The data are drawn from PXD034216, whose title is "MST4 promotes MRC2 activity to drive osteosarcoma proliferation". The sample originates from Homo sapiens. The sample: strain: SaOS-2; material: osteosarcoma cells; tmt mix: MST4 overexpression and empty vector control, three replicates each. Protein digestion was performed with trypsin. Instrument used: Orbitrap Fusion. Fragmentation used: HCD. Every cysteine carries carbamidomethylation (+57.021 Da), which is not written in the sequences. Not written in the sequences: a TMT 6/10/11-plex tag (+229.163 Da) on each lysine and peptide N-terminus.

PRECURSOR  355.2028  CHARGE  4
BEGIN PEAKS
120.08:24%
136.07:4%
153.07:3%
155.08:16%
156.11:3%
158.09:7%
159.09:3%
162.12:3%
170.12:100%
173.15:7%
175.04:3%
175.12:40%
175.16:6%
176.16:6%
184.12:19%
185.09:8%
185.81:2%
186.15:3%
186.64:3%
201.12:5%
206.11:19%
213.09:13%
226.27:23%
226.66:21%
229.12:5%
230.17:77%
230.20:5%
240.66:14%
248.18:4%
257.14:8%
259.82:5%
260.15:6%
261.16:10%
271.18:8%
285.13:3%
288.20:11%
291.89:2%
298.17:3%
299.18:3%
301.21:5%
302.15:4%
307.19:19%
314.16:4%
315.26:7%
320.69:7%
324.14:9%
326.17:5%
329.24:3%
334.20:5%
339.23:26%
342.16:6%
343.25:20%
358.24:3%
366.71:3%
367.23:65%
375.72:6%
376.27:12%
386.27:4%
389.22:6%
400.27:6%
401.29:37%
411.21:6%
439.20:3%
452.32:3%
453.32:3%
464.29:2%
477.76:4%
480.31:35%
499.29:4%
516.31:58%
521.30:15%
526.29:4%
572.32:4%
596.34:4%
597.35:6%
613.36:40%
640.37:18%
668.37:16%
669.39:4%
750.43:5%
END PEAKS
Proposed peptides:
- HPGFHPDLLR (prob. 0.99)
Theoretical neutral mass: 1416.7829 Da
Error: -0.6 ppm
Bond coverage: 9 of 9
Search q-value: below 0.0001
Assignments:
230.17,tag ion
367.23,b(1)
516.31,y(4)
613.36,y(5)
175.12,y(1)
401.29,y(3)
339.23,a(1)
120.08,Imm-F
307.19,y(5)^2
184.12,b(1)^2
640.37,a(4)
668.37,b(4)
155.08,int. PG
521.30,b(3)
213.09,int. PD
288.20,y(2)
261.16,b(3)^2
185.09,int. PD-CO
271.18,y(2)-NH3
257.14,int. FH-CO
158.09,y(1)-NH3
342.16,int. GFH
375.72,y(6)^2
750.43,y(6)
229.12,int. DL
326.17,int. PDL
201.12,int. DL-CO
526.29,y(9)^2
596.34,y(5)-NH3
477.76,y(8)^2
499.29,y(4)-NH3
302.15,int. PGF
439.20,int. PGFH
366.71,y(6)-H2O^2
285.13,int. FH
464.29,b(2)